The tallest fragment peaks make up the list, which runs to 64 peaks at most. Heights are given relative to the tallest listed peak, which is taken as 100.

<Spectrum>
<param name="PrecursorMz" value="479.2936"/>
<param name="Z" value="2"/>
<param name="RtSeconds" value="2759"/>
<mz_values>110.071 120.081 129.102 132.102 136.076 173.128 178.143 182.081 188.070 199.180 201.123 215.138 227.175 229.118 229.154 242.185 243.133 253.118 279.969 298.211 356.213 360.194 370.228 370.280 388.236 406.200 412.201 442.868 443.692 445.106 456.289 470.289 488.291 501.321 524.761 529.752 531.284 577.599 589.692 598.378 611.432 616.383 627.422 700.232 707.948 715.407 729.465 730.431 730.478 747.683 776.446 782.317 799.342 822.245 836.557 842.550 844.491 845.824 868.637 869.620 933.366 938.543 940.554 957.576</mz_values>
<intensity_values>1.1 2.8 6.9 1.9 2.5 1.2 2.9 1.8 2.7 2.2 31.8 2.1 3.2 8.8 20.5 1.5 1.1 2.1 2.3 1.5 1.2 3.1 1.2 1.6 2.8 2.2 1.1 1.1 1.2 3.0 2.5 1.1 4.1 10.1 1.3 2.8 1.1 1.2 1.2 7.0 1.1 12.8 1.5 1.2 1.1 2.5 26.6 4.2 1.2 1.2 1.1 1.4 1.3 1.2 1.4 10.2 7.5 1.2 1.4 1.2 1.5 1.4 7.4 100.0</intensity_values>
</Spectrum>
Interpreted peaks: 132.102 y1 +L, 229.154 y2 +P, 360.194 y3 +M, 488.291 y4 +K, 616.383 y5 +K, 729.465 y6 +L, 842.550 y7 +I, 229.118 b2 +DI, 356.213 b6-H2O^2, 201.123 a2, 957.576 prec, 370.280 LKK internal, 388.236 KKM internal, 501.321 LKKM internal
Leading candidate: DILKKMPL (confidence 99%)
Chemical formula: C44H80N10O11S; Intensity explained: 69%; Backbone bonds with an ion: 7 of 7; Source protein: Ras-related protein Rab-12 (RAB12, Q6IQ22); Position in protein: 203-210; Protein's organism: Homo sapiens; Residues whose order the peaks leave open: none

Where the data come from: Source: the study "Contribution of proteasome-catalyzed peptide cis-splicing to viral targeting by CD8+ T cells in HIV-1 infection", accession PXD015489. Derived from Homo sapiens. Cells lysed, HLA-I complexes immunoprecipitated with W6/32, peptides acid-eluted, RP-HPLC fractionated (odd/even pools without beta2-microglobulin), label-free LC-MS/MS on Orbitrap Fusion Lumos with de novo sequencing. The sample: strain: C8166; material: T cell line cells; treatment: HIV-1 IIIB infection; extract: HLA class I-bound peptides (W6/32 immunoprecipitation). Peptides analyzed as is, no protease digest. The instrument was Orbitrap Fusion Lumos.